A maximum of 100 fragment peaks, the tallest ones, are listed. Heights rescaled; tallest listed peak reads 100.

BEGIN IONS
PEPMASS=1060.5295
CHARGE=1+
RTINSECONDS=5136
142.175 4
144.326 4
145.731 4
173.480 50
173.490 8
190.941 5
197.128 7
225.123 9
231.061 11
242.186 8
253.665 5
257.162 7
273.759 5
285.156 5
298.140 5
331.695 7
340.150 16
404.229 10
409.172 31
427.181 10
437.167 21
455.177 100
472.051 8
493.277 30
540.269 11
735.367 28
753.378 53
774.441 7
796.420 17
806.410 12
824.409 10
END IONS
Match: (pyro)-QLDDLKGAFA
Reliability: firm
Calculated monoisotopic mass: 1059.5237 Da | Precursor error: -1.4 ppm | From protein: Hemoglobin fetal subunit beta (P02081) | Position in protein: 76-85 | Protein's organism: Bos taurus | Residues the ladder does not order: Q1-L2, K6-G7, F9-A10
Annotation: 197.128 a2, 225.123 b2, 231.061 DD internal, 242.186 LK internal, 257.162 KGA internal, 340.150 b3, 404.229 KGAF internal, 427.181 a4, 455.177 b4, 493.277 y5, 735.367 b7-H2O, 753.378 b7, 796.420 a8, 806.410 b8-H2O, 824.409 b8

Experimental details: The biological material was derived from Homo sapiens. Recorded for this sample: run type: fraction series; strain: SK-N-MC expressing HLA-A*02:01; material: cells; health: Ewing sarcoma; treatment: untreated; extract: HLA class I peptides (bb7.2 immunoprecipitation); fraction: 9. Protease treatment was omitted before the peptides were measured. Tandem mass spectra were obtained on Orbitrap Fusion.